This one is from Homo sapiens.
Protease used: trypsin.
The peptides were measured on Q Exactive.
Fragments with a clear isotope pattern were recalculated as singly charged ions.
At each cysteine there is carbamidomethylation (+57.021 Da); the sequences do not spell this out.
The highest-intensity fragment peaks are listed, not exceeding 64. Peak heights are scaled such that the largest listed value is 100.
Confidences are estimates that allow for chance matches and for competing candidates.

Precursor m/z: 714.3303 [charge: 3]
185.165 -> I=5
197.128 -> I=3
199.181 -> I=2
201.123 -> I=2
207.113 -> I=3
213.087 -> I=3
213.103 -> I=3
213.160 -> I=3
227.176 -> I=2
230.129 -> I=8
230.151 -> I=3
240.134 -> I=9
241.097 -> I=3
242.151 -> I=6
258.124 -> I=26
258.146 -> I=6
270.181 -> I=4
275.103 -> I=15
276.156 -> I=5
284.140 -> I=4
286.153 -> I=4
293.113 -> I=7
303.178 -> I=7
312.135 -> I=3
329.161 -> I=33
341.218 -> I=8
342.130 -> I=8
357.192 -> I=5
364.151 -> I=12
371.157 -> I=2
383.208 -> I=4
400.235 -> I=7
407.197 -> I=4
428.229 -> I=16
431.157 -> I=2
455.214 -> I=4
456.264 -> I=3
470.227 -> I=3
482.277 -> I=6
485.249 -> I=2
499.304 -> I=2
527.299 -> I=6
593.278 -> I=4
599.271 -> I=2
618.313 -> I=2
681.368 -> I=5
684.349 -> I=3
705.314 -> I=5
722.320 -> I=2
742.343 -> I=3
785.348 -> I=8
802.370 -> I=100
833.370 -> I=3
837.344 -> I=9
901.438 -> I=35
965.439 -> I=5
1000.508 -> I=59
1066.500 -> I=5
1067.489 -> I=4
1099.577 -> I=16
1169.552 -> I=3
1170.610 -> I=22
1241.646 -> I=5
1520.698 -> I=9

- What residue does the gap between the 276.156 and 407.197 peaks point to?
  Delta = 131.041; match: methionine (M) (residue mass 131.040).

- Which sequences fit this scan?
  (+42.01)-SYAEKPDEITKDEWMEK (confidence 0.99)

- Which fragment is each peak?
  275.103	b2-H2O
364.151	b3
837.344	y6
1520.698	y12
293.113	b2
258.146	y2-H2O
276.156	y2
965.439	y7
593.278	y4
407.197	y3
833.370	b7
722.320	y5

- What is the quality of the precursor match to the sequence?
  The deviation from the calculated m/z of 714.3296 is +0.9 ppm.

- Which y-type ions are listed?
  y2, y3, y4, y5, y6, y7 and y12.

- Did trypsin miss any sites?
  The peptide has 1, after K11.